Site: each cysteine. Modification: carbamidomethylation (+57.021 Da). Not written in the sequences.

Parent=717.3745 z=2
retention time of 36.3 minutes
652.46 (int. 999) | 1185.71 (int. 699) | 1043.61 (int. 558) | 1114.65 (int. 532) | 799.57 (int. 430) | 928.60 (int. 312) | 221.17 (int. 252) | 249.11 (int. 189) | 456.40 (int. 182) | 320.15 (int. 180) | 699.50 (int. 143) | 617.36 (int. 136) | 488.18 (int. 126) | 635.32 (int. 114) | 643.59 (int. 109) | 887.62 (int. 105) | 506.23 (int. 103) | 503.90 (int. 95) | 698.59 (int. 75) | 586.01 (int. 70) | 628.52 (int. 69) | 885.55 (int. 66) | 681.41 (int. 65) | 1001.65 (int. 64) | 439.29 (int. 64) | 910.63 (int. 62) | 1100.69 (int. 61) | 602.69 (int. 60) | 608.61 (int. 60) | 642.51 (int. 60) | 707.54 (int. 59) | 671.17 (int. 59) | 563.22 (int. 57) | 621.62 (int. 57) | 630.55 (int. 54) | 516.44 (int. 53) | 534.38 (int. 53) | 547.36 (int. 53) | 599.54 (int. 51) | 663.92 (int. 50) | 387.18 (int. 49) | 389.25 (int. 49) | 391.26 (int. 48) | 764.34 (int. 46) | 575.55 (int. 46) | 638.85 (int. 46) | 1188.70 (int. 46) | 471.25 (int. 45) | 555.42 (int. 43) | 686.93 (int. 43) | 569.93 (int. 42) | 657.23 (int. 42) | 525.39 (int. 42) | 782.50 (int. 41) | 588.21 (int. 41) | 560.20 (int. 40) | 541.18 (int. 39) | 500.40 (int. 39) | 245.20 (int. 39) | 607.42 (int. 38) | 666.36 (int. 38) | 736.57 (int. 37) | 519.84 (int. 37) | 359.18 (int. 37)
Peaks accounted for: 359.18 (y3); 456.40 (y4); 555.42 (y5); 652.46 (y6); 799.57 (y7); 928.60 (y8); 1043.61 (y9); 1114.65 (y10); 1185.71 (y11); 249.11 (b2); 320.15 (b3); 391.26 (b4); 506.23 (b5); 635.32 (b6); 439.29 (y4-NH3); 910.63 (y8-H2O); 488.18 (b5-H2O); 617.36 (b6-H2O); 764.34 (b7-H2O); 221.17 (a2)
Assignment: TFAADEFPVPAIR - 0.99
Modifications: none
Calculated mass: 1432.7351 Da
Precursor error: -0.4 ppm

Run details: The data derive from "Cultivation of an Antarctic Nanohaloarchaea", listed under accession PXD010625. Sample conditions: run type: fraction series; organism: Candidatus Nanohaloarchaeum antarcticus with Halorubrum lacusprofundi (enrichment co-culture); material: cells (whole cell protein extract); extract: SDS-PAGE gel slice, in-gel trypsin digest; fraction: gel slice 175-315 kDa. The proteins were cleaved with trypsin. Instrument for these spectra: Orbitrap Fusion Lumos. Fragment tolerance: 0.5 m/z.